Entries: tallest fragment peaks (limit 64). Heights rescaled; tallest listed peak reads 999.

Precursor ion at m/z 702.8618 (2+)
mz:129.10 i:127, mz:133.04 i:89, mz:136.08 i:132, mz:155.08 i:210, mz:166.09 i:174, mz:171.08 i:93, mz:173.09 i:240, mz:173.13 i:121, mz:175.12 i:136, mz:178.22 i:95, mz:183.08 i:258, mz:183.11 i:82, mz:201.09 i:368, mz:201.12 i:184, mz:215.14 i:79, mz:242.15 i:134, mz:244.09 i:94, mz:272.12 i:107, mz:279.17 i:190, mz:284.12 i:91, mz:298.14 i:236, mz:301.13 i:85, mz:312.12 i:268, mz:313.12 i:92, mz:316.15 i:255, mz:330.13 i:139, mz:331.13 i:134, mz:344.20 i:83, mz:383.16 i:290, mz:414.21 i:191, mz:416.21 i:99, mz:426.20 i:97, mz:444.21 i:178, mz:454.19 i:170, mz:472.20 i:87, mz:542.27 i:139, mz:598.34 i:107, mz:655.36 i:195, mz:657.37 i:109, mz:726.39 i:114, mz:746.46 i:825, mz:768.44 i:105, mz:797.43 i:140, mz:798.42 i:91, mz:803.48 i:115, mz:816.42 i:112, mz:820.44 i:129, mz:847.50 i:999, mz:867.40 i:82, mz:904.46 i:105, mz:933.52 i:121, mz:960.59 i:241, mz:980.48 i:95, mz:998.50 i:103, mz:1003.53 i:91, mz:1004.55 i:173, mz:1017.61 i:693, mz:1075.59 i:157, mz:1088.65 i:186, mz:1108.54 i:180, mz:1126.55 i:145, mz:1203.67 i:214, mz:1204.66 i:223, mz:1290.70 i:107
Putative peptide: EAEAAIYHLQLF
Probability correct: 99%
Other possibilities: none found
Formula: C66H97N15O19
Theoretical neutral mass: 1403.7085 Da
Error: +0.4 ppm
Share of listed intensity explained: 37%
Bonds covered: 9 of 11
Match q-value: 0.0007
Measured neutral mass: 1403.709 Da
Stretches of unproven order: E1-A2, H8-L9
Assigned peaks: 136.08 immonium Y; 166.09 y1; 173.09 a2; 183.08 b2-H2O; 201.09 b2; 272.12 int(AEA); 279.17 y2; 312.12 b3-H2O; 330.13 b3; 383.16 b4-H2O; 414.21 int(IYH); 444.21 a5; 454.19 b5-H2O; 472.20 b5; 542.27 int(YHLQ); 657.37 y5; 820.44 y6; 867.40 b8-H2O; 933.52 y7; 980.48 b9-H2O; 998.50 b9; 1004.55 y8; 1075.59 y9; 1108.54 b10-H2O; 1126.55 b10

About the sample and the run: Sample from Homo sapiens. Digestion: trypsin. MS instrument: Orbitrap Fusion Lumos | fragmentation: HCD.